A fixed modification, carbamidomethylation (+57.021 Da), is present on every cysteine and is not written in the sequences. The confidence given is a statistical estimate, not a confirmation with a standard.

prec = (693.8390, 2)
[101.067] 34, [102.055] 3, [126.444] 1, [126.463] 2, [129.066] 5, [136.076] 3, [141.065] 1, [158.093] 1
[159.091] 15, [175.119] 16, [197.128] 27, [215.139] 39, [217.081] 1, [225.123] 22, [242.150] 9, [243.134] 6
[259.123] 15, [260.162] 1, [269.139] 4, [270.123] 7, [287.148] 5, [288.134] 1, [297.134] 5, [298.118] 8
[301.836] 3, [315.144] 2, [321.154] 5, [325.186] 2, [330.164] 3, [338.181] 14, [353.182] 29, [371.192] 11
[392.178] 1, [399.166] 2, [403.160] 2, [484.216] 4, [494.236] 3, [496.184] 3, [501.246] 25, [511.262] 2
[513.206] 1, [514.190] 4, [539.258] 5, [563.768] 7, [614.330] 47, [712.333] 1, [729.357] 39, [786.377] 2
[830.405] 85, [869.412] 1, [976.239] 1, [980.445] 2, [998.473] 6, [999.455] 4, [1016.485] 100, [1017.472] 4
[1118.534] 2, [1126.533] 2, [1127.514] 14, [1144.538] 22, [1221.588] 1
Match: ELQWTDLYYR (secure)
Modifications: none
Monoisotopic mass: 1385.6616 Da
Mass error: +1.4 ppm
Backbone bonds with an ion: 8 of 9
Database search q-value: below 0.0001
Protein match: Alkaline phosphatase (SMACR_03596, A0A8S9A3T7)
Location: 532-541
Organism: Sordaria macrospora
Precursor neutral mass: 1385.663 Da
Fragment ions: a1 102.055 | imm. Y 136.076 | y1-17 158.093 | imm. W 159.091 | y1 175.119 | a2 215.139 | TD internal 217.081 | b2-18 225.123 | LQ internal 242.150 | b2 243.134 | WT-18 internal 270.123 | QW-28 internal 287.148 | WT internal 288.134 | QW internal 315.144 | y2-17 321.154 | TDL internal 330.164 | y2 338.181 | b3-18 353.182 | b3 371.192 | WTD internal 403.160 | y3-17 484.216 | y3 501.246 | b4-18 539.258 | y8-18(2+) 563.768 | y4 614.330 | y5-17 712.333 | y5 729.357 | y6 830.405 | b7-17 869.412 | y7-18 998.473 | y7-17 999.455 | y7 1016.485 | y8-18 1126.533 | y8-17 1127.514 | y8 1144.538

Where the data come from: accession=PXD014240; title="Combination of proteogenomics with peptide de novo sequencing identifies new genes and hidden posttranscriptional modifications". Sample source (organism): Sordaria macrospora. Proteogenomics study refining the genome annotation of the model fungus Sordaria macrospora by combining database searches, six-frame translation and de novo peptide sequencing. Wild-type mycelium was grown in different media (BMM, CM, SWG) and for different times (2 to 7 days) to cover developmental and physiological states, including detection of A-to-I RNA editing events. Conditions of this sample: strain: R19027 (wild type); genotype: wild type; genome: PRJNA391581; material: mycelium; time: 7 days; medium: BMM liquid medium; method: trypsin digestion, pH 8. The proteins underwent trypsin digestion.